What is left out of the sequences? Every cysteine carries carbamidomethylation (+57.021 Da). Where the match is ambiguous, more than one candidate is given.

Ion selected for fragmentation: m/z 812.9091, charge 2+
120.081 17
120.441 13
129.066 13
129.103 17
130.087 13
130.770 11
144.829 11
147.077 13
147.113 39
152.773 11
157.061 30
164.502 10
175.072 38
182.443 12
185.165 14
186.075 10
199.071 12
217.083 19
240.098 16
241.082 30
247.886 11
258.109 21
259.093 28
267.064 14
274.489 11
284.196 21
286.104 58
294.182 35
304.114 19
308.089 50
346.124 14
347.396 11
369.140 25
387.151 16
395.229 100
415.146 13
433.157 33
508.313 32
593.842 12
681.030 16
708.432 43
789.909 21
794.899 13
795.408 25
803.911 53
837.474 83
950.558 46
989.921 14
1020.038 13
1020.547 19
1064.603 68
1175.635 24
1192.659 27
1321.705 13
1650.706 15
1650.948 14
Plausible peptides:
  SSEEQNLESLITFK (very strong)
Chemical formula: C70H113N17O27
Error: +2.7 ppm
Cleavages seen: 11 of 13
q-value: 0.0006
Measured neutral mass: 1623.804 Da
Ions assigned: 120.081 imm F | 129.103 y1-H2O+ | 130.087 y1-NH3+ | 147.077 a2+ | 147.113 y1+ | 157.061 b2-H2O+ | 175.072 b2+ | 199.071 int(SE-H2O) | 217.083 int(SE) | 240.098 int(EQ-H2O) | 241.082 int(EE-H2O) | 258.109 int(EQ) | 259.093 int(EE) | 286.104 b3-H2O+ | 294.182 y2+ | 304.114 b3+ | 346.124 int(SEE) | 369.140 int(EEQ-H2O) | 387.151 int(EEQ) | 395.229 y3+ | 415.146 b4-H2O+ | 433.157 b4+ | 508.313 y4+ | 708.432 y6+ | 803.911 precursor-H2O++ | 837.474 y7+ | 950.558 y8+ | 1064.603 y9+ | 1175.635 y10-NH3+ | 1192.659 y10+ | 1321.705 y11+

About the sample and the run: The sample was taken from Mus musculus. The sample: strain: N2a; material: cell lysate; treatment: IgG control pull-down; medium: DMEM with 10% fetal bovine serum; extract: co-immunoprecipitation, in-gel trypsin digest. For digestion, trypsin was used. Instrument used: Q Exactive. Fragmentation used: HCD.